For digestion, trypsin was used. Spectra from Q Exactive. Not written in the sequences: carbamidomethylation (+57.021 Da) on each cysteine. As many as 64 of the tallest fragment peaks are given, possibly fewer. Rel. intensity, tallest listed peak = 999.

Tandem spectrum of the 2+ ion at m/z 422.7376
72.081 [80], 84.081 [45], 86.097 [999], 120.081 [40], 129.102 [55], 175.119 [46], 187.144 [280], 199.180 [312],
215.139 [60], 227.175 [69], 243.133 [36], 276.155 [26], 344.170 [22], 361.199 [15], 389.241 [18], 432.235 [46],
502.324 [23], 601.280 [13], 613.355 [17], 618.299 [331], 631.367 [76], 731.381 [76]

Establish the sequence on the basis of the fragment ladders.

The precursor m/z of 422.7376 at charge 2+ translates to a neutral mass of 843.461 Da.

y ladder, starting at 19.018 for water plus a proton, read from the C-terminus:
y1 175.119: +156.101 = R
y2 361.199: +186.080 = W
y3 432.235: +71.036 = A
y? 618.299: +186.064 = a gap (could be W, or A + D, or E + G, in either order)
y? 731.381: +113.082 = L/I
Remaining mass between the last y ion and MH+: 113.09 = L/I

Reading, N- to C-terminus: LL<gap 186.064>AWR (unresolved stretches are given as masses). Mass does not tell L from I, so L stands for either.

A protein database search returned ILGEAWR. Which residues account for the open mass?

186.064 = GE (calculated 186.064)
Its calculated mass is 843.460 Da, and the precursor gives 843.461.

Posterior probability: 0.99
Peak assignments: 86.097: immonium L/I | 175.119: y1 | 199.180: a2 | 227.175: b2 | 344.170: y2-NH3 | 361.199: y2 | 432.235: y3 | 618.299: y5 | 731.381: y6